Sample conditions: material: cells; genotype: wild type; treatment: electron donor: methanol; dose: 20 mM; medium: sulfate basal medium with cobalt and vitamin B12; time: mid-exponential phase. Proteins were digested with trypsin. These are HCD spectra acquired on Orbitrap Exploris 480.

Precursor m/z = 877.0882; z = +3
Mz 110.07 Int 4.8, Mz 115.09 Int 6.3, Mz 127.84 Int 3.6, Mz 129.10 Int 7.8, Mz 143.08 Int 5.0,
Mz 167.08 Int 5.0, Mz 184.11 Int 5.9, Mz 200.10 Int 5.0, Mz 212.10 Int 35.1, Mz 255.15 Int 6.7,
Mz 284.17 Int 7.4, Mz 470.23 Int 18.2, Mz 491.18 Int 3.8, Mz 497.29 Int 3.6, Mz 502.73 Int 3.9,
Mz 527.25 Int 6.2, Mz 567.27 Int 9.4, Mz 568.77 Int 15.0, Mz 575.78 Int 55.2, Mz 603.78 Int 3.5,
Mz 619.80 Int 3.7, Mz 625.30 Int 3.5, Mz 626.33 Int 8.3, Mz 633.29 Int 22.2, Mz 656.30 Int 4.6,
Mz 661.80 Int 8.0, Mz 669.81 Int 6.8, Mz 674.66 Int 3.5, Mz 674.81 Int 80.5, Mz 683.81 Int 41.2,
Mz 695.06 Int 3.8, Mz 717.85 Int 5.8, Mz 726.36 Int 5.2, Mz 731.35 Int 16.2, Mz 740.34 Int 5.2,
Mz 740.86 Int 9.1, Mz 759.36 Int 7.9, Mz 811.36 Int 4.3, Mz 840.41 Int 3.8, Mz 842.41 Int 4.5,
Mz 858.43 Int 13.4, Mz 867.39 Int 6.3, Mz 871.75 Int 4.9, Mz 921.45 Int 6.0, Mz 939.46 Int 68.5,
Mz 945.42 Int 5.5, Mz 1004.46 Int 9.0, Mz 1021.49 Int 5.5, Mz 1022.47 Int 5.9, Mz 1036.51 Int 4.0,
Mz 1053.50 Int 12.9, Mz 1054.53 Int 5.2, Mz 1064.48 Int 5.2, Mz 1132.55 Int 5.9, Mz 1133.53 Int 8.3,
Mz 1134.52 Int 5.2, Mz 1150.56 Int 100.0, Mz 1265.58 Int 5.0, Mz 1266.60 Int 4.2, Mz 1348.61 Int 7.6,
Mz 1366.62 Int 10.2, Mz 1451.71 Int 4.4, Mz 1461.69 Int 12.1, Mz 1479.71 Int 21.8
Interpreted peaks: y2 +HK at 284.17; y4 +NV at 497.29; y5 +E at 626.33; y7 +TD at 842.41; y8 +P at 939.46; y8(2+) at 470.23; y9 +N at 1053.50; y9(2+) at 527.25; y10 +P at 1150.56; y10(2+) at 575.78; b2 +AA at 143.08; b3 +G at 200.10; b7 at 759.36; b8 +V at 858.43; b9 +Y at 1021.49; b10(2+) +D at 568.77; b11 +E at 1265.58; b11(2+) at 633.29; b12 +T at 1366.62; b12(2+) at 683.81; b13 +I at 1479.71; b13(2+) at 740.34; y1-H2O at 129.10; y8-H2O at 921.45; y10-H2O at 1132.55; y10-NH3 at 1133.53; y10-NH3(2+) at 567.27; b9-NH3(2+) at 502.73; b12-H2O at 1348.61; b12-H2O(2+) at 674.81; b13-H2O at 1461.69; b13-H2O(2+) at 731.35; a2 at 115.09; a13 at 1451.71; internal PN-CO at 184.11; internal PN at 212.10; internal PTDENV at 656.30; imm H at 110.07
Peptide call: AAGMKYHVYDETIPNPTDENVHK (99%)
PTMs: none
Formula: C115H173N31O38S
Calculated mass: 2628.2279 Da
Mass error: +5.7 ppm
Matched intensity: 83%
Bonds covered: 15 of 22
From protein: L-threonine dehydrogenase (C3Y92_00550, A0A4P6HFU0)
Position in protein: 61-83
Stretches of unproven order: M4-H7, T17-D18, N20-V21, H22-K23